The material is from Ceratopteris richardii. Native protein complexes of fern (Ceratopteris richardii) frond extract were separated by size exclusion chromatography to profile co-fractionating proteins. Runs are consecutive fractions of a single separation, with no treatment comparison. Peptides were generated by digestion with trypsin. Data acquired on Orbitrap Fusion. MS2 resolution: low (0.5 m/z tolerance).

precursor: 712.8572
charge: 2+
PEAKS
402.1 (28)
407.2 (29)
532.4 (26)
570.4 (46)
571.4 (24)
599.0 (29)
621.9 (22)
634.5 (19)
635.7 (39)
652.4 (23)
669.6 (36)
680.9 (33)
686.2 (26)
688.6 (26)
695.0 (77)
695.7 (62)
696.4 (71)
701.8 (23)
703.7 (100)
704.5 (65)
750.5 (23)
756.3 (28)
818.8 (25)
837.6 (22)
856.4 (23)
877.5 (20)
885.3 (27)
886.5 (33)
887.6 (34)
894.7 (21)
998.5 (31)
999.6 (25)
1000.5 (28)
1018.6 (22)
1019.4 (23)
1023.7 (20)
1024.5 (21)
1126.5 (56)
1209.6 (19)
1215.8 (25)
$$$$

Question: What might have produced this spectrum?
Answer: AGGLQLEADYPYK, almost certain, 99%

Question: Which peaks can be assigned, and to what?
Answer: y3 at 407.2, y4 at 570.4, b7-NH3 at 652.4, b7 at 669.6, precursor-H2O++ at 703.7, y6 at 756.3, y7 at 885.3, y8 at 998.5, b10-H2O at 1000.5, b10 at 1018.6, y9 at 1126.5